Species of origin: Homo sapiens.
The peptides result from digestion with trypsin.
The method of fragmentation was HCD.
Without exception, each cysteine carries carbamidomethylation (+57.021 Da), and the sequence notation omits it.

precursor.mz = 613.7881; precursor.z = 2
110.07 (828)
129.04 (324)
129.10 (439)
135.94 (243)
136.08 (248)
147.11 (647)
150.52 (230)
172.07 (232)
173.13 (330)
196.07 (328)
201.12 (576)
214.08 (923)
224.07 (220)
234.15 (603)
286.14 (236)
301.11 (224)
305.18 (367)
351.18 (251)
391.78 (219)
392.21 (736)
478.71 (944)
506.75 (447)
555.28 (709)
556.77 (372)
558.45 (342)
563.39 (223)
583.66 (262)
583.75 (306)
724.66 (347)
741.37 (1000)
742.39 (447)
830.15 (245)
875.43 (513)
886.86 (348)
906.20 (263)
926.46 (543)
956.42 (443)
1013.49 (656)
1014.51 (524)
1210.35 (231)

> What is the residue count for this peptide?
12 residues in total.

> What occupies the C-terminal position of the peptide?
K (lysine).

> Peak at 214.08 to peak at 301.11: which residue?
A gap of 87.03 fits serine (S), residue mass 87.03.

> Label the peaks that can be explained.
147.11 -> y(1) | 234.15 -> y(2) | 305.18 -> y(3) | 392.21 -> y(4) | 555.28 -> y(5) | 926.46 -> y(9) | 1013.49 -> y(10) | 214.08 -> b(2) | 301.11 -> b(3) | 129.10 -> y(1)-H2O | 196.07 -> b(2)-H2O | 136.08 -> imm. Y

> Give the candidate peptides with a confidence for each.
[+42.0106]-GNSGQSVYSASK (very high, 99%)